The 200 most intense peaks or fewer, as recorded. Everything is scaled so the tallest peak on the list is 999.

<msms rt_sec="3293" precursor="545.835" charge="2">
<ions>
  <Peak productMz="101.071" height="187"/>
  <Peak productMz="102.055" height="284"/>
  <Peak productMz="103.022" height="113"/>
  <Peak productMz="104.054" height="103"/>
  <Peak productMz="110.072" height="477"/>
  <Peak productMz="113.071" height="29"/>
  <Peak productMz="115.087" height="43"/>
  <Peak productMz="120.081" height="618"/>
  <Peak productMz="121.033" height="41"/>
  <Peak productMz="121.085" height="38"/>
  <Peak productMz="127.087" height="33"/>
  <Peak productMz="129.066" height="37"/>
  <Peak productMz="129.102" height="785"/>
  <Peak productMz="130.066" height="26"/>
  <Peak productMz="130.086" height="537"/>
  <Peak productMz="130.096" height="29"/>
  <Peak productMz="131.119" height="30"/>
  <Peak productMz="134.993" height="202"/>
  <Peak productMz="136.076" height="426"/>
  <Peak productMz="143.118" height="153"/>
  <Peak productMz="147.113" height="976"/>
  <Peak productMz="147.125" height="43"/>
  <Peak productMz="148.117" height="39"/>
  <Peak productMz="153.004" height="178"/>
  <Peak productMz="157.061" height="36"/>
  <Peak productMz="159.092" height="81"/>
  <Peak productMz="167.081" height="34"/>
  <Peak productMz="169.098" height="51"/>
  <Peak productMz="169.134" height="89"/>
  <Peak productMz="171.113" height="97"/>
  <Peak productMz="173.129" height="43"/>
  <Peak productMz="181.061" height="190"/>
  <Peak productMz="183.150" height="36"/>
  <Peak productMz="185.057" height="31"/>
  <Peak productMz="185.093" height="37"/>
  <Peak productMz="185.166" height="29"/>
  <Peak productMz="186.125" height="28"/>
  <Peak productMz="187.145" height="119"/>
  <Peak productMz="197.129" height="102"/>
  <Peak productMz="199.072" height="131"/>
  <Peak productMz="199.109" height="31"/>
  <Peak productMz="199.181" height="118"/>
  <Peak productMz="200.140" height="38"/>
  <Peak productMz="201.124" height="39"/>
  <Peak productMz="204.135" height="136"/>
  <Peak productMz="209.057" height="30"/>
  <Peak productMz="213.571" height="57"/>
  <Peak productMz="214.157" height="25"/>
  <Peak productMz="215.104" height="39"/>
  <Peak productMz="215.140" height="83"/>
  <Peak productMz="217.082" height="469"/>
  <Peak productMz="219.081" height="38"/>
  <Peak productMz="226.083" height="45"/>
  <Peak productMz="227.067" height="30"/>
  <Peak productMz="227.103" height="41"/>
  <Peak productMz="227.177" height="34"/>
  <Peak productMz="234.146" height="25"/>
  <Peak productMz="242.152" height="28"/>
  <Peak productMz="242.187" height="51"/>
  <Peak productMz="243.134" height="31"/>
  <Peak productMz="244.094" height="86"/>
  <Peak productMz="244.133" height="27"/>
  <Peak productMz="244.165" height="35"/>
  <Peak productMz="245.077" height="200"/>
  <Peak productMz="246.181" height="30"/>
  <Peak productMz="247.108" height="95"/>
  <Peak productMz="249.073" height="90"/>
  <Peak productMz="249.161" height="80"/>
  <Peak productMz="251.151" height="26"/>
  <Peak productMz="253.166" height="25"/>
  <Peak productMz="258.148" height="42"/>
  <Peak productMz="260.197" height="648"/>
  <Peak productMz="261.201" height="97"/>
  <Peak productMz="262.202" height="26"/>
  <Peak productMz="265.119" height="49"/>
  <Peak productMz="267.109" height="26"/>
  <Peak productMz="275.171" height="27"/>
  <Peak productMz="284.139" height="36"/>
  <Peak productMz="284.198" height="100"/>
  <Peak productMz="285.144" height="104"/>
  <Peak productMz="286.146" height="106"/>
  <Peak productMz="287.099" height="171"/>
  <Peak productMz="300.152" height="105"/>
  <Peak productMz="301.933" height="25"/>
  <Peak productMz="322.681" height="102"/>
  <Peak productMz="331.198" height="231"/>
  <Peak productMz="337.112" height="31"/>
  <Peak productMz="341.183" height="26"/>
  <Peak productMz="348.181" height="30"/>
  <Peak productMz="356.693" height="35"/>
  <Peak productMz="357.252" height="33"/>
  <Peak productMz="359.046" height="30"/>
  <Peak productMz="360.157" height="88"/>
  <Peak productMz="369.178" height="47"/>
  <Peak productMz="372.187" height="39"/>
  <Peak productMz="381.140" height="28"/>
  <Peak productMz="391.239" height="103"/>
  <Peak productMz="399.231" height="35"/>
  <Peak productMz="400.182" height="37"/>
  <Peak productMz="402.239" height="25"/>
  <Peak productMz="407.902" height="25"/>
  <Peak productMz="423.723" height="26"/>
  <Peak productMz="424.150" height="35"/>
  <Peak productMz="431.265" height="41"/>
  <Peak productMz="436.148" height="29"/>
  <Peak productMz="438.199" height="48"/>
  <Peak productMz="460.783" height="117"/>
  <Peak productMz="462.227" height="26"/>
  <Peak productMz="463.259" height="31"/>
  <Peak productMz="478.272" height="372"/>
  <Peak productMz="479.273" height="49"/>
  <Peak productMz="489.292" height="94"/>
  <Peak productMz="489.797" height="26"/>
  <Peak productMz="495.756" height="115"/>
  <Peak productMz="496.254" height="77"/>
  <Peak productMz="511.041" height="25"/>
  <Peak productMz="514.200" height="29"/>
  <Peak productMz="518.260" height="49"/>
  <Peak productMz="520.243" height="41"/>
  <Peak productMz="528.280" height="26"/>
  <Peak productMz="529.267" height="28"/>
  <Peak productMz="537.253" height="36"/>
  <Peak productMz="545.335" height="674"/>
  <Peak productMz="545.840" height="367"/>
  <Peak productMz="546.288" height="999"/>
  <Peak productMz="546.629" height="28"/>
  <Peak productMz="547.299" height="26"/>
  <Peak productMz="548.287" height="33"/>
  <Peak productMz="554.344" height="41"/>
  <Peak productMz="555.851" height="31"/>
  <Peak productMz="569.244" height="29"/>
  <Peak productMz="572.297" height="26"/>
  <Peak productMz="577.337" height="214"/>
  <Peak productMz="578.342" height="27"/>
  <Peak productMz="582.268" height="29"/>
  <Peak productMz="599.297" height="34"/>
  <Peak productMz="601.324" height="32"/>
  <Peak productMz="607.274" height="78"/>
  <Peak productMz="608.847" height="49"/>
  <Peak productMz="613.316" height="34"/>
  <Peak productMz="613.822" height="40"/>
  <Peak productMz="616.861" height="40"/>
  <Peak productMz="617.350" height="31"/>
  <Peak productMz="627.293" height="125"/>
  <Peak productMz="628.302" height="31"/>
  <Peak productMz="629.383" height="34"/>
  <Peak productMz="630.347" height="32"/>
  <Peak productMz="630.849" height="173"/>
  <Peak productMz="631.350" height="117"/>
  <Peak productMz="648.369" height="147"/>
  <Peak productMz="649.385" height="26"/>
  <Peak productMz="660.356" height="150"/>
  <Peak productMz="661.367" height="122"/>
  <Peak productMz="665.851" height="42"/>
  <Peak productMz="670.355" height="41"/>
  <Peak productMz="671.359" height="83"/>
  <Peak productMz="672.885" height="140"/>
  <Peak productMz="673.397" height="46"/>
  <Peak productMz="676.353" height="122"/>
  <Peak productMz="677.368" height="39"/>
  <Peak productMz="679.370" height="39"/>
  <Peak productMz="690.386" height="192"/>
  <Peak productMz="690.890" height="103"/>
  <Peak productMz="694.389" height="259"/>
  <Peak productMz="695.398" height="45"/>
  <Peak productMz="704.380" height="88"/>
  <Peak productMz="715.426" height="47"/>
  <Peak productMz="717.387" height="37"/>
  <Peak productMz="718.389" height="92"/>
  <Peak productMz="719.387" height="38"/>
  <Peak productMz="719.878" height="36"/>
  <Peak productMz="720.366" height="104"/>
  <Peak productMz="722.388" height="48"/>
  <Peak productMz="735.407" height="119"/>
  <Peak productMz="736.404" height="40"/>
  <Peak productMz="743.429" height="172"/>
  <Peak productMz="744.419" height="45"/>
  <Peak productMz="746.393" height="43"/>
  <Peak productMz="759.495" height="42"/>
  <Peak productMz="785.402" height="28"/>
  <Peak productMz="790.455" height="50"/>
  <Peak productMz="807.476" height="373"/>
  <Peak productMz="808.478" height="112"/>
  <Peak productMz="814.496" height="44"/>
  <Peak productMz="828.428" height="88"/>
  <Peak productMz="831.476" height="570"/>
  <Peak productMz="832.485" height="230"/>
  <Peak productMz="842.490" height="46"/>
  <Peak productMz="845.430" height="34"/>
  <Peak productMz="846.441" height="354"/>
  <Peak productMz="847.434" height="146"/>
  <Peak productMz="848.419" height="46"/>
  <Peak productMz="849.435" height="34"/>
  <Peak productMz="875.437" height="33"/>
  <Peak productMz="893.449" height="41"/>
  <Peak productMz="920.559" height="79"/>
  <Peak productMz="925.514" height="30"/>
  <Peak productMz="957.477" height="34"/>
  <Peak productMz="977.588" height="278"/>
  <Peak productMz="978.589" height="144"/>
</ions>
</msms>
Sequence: LGIIYRDLK (uncertain) or LGIIYRDIK (uncertain)
Mass alone cannot separate the I and L versions.
Observed mass: 1089.655 Da
Ions assigned (top candidate): 147.11 is y1, 260.20 is y2, 694.39 is y5, 807.48 is y6, 920.56 is y7, 460.78 is y7²⁺, 977.59 is y8, 489.29 is y8²⁺, 171.11 is b2, 284.20 is b3, 831.48 is b7, 129.10 is y1-H2O, 130.09 is y1-NH3, 242.19 is y2-H2O, 677.37 is y5-NH3, 790.46 is y6-NH3, 143.12 is a2, 545.84 is prec²⁺, 548.29 is internal IYRD, 136.08 is immonium Y, 148.12 is y1 iso1, 261.20 is y2 iso1, 262.20 is y2 iso2, 489.80 is y8²⁺ iso1, 695.40 is y5 iso1, 808.48 is y6 iso1, 832.49 is b7 iso1, 978.59 is y8 iso1

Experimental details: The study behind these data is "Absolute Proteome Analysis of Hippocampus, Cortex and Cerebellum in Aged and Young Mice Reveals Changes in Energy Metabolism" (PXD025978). The origin of the sample is Mus musculus. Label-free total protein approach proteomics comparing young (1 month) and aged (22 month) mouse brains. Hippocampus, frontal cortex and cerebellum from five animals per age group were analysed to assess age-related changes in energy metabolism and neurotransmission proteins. Experimental condition: strain: C57BL/10J; extract: SDS lysate, MED FASP LysC and trypsin digest. The digestion used trypsin. Fragment spectra were generated by HCD and measured on Q Exactive HF.